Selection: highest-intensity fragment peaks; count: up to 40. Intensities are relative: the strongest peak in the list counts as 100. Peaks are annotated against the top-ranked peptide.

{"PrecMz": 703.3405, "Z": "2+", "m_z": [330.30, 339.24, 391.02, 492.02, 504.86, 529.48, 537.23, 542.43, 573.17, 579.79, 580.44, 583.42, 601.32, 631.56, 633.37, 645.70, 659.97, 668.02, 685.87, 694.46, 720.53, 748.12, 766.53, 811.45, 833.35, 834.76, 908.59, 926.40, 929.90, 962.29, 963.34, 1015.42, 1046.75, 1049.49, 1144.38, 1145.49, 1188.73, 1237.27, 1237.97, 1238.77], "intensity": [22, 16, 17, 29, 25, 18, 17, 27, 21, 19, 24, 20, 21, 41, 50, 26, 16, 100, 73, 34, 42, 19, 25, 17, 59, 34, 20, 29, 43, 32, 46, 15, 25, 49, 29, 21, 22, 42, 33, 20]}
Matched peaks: 391.02 y_3+, 633.37 y_5+, 720.53 y_6+, 833.35 y_7+, 962.29 y_8+, 1049.49 y_9+, 1237.27 y_11+, 668.02 y_12++, 573.17 b_6+, 1015.42 b_10+, 1144.38 b_11+, 339.24 b_4-H2O+, 694.46 precursor-H2O++, 1145.49 b_11+ isotope
Top hit: APSTSEISEIEDK
Posterior probability: 99%
Competing matches: none close
Calculated mass: 1404.6620 Da; Precursor mass error: +3.1 ppm; Explained intensity: 43%; Bonds covered: 9 of 12; Precursor neutral mass: 1404.666 Da; Order taken from the database: S3-T4, E9-I10, D12-K13

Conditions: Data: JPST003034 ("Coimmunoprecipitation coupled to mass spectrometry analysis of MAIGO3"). Source organism: Arabidopsis thaliana. Proteolysis: trypsin. Data were collected on LTQ Orbitrap. MS2 resolution: low (0.5 m/z tolerance).